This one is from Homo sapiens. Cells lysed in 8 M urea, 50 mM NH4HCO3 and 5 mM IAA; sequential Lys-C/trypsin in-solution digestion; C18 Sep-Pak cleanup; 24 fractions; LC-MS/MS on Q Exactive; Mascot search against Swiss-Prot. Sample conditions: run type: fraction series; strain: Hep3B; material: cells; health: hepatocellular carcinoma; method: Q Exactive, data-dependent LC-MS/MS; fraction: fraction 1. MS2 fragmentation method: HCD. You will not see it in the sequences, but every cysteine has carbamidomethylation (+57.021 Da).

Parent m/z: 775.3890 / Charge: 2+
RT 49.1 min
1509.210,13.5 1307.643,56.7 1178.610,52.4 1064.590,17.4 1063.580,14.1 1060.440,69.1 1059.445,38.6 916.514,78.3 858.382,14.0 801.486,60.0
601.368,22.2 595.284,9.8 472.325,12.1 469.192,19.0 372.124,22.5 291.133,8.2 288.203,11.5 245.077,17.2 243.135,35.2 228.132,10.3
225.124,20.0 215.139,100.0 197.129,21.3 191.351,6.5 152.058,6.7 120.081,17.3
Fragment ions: 215.139 a2, 916.514 y8, 1060.440 b9-H2O, 801.486 y7, 1307.643 y11, 1178.610 y10, 243.135 b2, 601.368 y5, 225.124 b2-H2O, 469.192 b4-H2O, 1064.590 y9 isotope, 120.081 imm(F), 245.077 int(ED), 1063.580 y9, 472.325 y4, 288.203 y2
Candidate: EIEDFDSLEALRL, 99%
Mods: none | Molecular formula: C68H108N16O25 | Calculated mass: 1548.7672 Da | Error: -2.4 ppm | From protein: Ran GTPase-activating protein 1 (RANGAP1, P46060) | Position in protein: 44-56 | Precursor neutral mass: 1548.763 Da | Order taken from the database: E1-I2, S7-L8, A10-L11, R12-L13